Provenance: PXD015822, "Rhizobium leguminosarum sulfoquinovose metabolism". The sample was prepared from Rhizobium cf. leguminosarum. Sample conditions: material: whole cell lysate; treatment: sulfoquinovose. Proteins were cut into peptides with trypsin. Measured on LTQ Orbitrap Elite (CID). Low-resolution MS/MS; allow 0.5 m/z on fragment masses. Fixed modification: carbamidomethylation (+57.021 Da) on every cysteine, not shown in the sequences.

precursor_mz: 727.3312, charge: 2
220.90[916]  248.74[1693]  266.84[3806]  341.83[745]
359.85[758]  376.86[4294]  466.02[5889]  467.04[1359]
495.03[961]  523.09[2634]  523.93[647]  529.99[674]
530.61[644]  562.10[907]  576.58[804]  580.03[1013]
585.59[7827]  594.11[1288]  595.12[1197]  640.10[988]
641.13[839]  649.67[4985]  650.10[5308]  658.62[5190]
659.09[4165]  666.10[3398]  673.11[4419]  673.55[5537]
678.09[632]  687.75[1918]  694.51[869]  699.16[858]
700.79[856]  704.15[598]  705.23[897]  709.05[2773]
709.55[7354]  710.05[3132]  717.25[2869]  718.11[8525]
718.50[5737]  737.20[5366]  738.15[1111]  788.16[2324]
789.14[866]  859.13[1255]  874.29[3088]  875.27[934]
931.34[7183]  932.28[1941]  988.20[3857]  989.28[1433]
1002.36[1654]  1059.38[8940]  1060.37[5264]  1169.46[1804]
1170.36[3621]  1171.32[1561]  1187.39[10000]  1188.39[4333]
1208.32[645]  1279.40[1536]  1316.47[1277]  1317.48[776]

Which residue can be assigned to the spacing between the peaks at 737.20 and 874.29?
The match is histidine (H): gap 137.09, residue mass 137.06.

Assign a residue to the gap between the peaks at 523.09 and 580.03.
The gap comes to 56.94. The residue that fits is glycine (G), residue mass 57.02.

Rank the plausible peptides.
{"HEQGAGHAAEGYAR": "99%"}

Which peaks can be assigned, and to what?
{"y4+": 466.02, "y6+ +AE": 666.10, "y7+ +A": 737.20, "y8+ +H": 874.29, "y9+ +G": 931.34, "y10+ +A": 1002.36, "y11+ +G": 1059.38, "y11++": 529.99, "y12+ +Q": 1187.39, "y12++": 594.11, "y13+ +E": 1316.47, "y13++": 658.62, "b2+ +HE": 266.84, "b5+ +QGA": 523.09, "b6+ +G": 580.03, "b7+ +H": 717.25, "b8+ +A": 788.16, "b9+ +A": 859.13, "b10+ +E": 988.20, "b12+ +GY": 1208.32, "b13+ +A": 1279.40, "b13++": 640.10, "y12-H2O+": 1169.46, "b3-H2O+": 376.86, "b6-H2O+": 562.10, "b7-H2O+": 699.16, "a5+": 495.03, "prec-H2O++": 718.11, "y4+ M+1": 467.04, "b5+ M+1": 523.93, "y7+ M+1": 738.15, "b8+ M+1": 789.14, "y8+ M+1": 875.27, "y9+ M+1": 932.28, "b10+ M+1": 989.28, "y11+ M+1": 1060.37, "y12+ M+1": 1188.39, "y13+ M+1": 1317.48}

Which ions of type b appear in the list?
b2, b5, b6, b7, b8, b9, b10, b12 and b13.

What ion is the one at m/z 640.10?
mz=640.10; ion=b13++; description=the first 13 residues (HEQGAGHAAEGYA), charge 2+

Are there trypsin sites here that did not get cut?
It has none.

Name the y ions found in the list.
y4, y6, y7, y8, y9, y10, y11, y12 and y13.